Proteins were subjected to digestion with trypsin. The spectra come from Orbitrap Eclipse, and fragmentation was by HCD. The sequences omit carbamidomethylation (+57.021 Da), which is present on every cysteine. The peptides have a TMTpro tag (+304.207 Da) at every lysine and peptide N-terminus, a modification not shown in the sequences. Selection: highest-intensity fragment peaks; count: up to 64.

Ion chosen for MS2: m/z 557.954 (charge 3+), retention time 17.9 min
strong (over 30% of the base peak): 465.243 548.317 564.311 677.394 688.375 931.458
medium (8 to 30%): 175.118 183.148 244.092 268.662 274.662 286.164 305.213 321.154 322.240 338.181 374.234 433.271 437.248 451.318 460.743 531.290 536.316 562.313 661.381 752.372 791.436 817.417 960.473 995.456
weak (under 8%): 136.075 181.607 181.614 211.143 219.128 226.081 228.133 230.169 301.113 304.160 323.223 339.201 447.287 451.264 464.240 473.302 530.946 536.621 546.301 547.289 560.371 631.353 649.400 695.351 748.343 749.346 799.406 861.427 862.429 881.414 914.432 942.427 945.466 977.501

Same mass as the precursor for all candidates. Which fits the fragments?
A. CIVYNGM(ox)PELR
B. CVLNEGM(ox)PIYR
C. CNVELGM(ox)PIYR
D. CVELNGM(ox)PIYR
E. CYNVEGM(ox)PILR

Option B: CVLNEGM(ox)PIYR.

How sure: 0.99
Peak identities: 175.118: y1, 338.181: y2, 451.264: y3, 548.317: y4, 274.662: y4(2+), 695.351: y5, 752.372: y6, 881.414: y7, 995.456: y8, 465.243: b1, 564.311: b2, 677.394: b3, 791.436: b4, 977.501: b6, 321.154: y2-NH3, 531.290: y4-NH3, 631.353: y5-CH4SO, 688.375: y6-CH4SO, 817.417: y7-CH4SO, 931.458: y8-CH4SO, 546.301: b2-H2O, 960.473: b6-NH3, 437.248: a1, 536.316: a2, 649.400: a3, 536.621: parent-CH4SO(3+), 183.148: int. PI-CO, 211.143: int. PI, 226.081: int. NE-H2O, 228.133: int. LN, 244.092: int. NE, 301.113: int. NEG, 136.075: Y immonium, 305.213: whole tag